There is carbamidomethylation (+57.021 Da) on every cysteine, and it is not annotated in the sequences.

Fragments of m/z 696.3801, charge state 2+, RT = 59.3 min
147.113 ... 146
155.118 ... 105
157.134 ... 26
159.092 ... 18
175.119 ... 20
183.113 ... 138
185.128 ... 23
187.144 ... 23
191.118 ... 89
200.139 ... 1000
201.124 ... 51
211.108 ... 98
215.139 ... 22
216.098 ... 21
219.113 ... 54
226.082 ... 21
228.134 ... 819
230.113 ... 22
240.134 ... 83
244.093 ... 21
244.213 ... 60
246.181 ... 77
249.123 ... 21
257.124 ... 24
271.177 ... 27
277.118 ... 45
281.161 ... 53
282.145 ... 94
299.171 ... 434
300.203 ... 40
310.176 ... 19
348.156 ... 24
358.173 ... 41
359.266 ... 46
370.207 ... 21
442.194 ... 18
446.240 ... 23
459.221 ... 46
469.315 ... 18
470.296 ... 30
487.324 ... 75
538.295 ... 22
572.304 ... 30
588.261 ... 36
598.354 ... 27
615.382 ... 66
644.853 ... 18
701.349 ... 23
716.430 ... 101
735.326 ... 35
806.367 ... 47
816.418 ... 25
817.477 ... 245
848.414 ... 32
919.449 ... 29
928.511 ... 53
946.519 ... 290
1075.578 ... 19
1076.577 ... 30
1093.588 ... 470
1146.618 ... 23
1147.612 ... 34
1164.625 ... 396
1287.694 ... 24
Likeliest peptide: NLAFETTQQIVK
Estimated confidence: 99%
Next best: none found
Modified residues: none
Chemical formula: C62H102N16O20
Precursor mass error: +0.0 ppm
Matched intensity: 83%
Cleavages seen: 10 of 11
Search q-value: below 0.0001
Protein: Uncharacterized protein (EHI_068510, C4LU42)
Protein's organism: Entamoeba histolytica
Neutral mass: 1390.746 Da
Residues whose order the peaks leave open: N1-L2
Annotation: y1 at 147.11 | LA-CO internal at 157.13 | LA internal at 185.13 | AF-CO internal at 191.12 | a2 at 200.14 | b2-NH3 at 211.11 | AF internal at 219.11 | b2 at 228.13 | TQ internal at 230.11 | y2 at 246.18 | FE-CO internal at 249.12 | QQ internal at 257.12 | a3 at 271.18 | FE internal at 277.12 | b3-H2O at 281.16 | b3-NH3 at 282.15 | b3 at 299.17 | AFE internal at 348.16 | TQQ internal at 358.17 | y3 at 359.27 | QQI internal at 370.21 | b4 at 446.24 | TTQQ internal at 459.22 | y4-H2O at 469.32 | y4-NH3 at 470.30 | y4 at 487.32 | y9-H2O(2+) at 538.30 | y5-NH3 at 598.35 | y5 at 615.38 | y6 at 716.43 | y7 at 817.48 | y8-H2O at 928.51 | y8 at 946.52 | y9-H2O at 1075.58 | y9 at 1093.59 | y10-H2O at 1146.62 | y10 at 1164.63

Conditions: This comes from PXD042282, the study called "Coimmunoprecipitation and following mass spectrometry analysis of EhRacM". Organism of origin: Entamoeba histolytica HM-1:IMSS. Sample details: strain: HM-1:IMSS; material: trophozoites; genotype: HA-EhRacM overexpression; treatment: DSP crosslinking; medium: BIS medium; extract: anti-HA co-immunoprecipitation eluate. Digestion: trypsin. The experiment used Orbitrap Fusion Lumos as its mass spectrometer.